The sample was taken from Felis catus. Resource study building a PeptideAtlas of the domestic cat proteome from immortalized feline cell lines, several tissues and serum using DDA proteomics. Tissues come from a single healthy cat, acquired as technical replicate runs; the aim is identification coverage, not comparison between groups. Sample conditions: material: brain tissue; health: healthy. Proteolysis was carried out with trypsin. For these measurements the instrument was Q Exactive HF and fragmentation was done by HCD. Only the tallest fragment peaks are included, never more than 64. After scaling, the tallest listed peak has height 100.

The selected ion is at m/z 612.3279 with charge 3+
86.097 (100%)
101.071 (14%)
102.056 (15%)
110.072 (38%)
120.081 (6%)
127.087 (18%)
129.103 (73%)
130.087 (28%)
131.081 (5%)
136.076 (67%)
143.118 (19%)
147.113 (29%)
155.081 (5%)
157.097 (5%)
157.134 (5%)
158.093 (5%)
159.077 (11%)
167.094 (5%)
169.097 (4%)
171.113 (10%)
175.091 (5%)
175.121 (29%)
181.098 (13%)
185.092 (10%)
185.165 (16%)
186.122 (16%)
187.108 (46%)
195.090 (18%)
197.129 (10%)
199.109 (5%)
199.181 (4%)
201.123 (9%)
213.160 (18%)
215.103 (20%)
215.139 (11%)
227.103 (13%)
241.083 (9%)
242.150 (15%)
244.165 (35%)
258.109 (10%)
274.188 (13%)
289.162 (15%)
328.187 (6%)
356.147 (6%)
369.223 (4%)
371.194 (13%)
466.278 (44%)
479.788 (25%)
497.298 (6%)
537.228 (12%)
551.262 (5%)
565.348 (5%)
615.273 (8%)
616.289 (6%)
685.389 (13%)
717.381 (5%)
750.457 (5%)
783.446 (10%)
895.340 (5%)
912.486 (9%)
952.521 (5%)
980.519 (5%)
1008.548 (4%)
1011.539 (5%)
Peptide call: TGPEEVTLEEGKVPPPR
Confidence: 90%
Modified residues: none
Formula: C80H131N21O28
Calculated monoisotopic mass: 1833.9472 Da
Mass error: +8.0 ppm
Bonds covered: 7 of 16
Protein: Microtubule associated protein 1A (MAP1A, A0ABI7Z5R3)
Matched peaks:
- 86.10: immonium L/I
- 466.28: y4+
- 175.12: y1+
- 102.06: immonium E
- 159.08: b2+
- 356.15: internal PEE
- 717.38: y13-NH3++
- 750.46: y7+
- 158.09: y1-NH3+
- 565.35: y5+
- 131.08: a2+
- 369.22: y3+
- 1008.55: y9+